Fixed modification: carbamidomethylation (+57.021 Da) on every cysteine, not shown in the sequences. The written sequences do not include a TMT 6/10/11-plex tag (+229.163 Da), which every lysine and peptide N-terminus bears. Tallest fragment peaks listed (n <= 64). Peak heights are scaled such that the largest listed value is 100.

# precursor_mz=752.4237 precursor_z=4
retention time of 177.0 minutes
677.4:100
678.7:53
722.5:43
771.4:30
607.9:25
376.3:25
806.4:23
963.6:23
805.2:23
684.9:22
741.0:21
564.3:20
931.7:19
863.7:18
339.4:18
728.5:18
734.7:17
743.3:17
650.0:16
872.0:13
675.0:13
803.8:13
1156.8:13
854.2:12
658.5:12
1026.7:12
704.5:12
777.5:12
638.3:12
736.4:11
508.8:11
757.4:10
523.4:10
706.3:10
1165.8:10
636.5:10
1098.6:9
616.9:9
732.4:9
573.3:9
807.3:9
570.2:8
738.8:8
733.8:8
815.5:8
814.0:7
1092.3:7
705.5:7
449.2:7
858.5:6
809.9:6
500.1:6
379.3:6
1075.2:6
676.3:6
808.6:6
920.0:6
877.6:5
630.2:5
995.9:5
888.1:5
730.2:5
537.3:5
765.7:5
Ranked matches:
#1 ALMLVTGTESPVVVVLSGSMEPGFK | 0.90
Modifications: only the fixed ones
Chemical formula: C130[13C]8H230N28[15N]2O39S2
Error: +2.3 ppm
Bonds covered: 14 of 24
Source protein: Signal peptidase complex catalytic subunit SEC11 (PAPYR_965, A0ABQ8UXP8)
Position in protein: 40-64
Observed mass: 3005.666 Da
Order not fixed by the main ion series: A1-L4, G7-T8, P11-V14, G18-M20, P22-G23
Peak labels: [(376.3, "y1"), (523.4, "y2"), (677.4, "y4"), (339.4, "y4^2"), (806.4, "y5"), (888.1, "y15^2"), (931.7, "y16^2"), (995.9, "y17^2"), (1075.2, "y19^2"), (658.5, "b4"), (757.4, "b5"), (858.5, "b6"), (814.0, "b14^2"), (863.7, "b15^2"), (920.0, "b16^2"), (963.6, "b17^2"), (1165.8, "b21^2"), (1026.7, "b19-H2O^2"), (1092.3, "b20-H2O^2"), (1156.8, "b21-H2O^2"), (807.3, "y5 13C")]

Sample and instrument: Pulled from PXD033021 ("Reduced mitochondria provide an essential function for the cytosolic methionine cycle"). Taxon: Paratrimastix pyriformis. The proteins were cleaved with trypsin. The instrument in this experiment was Orbitrap Fusion; ions were fragmented by CID. Fragment masses are of low resolution, good to about 0.5 m/z.